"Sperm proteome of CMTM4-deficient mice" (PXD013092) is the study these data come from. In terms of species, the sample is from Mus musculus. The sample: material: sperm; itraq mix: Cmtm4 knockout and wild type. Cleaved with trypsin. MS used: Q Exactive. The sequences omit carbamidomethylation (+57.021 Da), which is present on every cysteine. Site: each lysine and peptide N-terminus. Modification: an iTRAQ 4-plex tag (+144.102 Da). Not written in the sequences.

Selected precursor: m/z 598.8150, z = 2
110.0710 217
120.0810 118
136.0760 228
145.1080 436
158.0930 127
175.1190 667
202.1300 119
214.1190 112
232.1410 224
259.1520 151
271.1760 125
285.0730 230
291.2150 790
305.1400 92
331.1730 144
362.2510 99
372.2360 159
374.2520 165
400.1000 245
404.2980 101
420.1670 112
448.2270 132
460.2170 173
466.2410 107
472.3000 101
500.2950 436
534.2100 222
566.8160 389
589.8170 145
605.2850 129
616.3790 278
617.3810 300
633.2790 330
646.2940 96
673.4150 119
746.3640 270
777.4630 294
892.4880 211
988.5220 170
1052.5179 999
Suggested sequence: ADEWLM[+15.9949]K
Estimated confidence: 85%
Monoisotopic mass: 1195.6151 Da | Share of listed intensity explained: 26% | Bonds covered: 4 of 6 | Precursor neutral mass: 1195.615 Da
Explained peaks:
- 145.1080: cleaved tag
- 291.2150: y(1)
- 331.1730: b(2)
- 374.2520: y(2)-CH4SO
- 460.2170: b(3)
- 566.8160: prec-CH4SO^2
- 589.8170: prec-H2O^2
- 646.2940: b(4)
- 673.4150: y(4)-CH4SO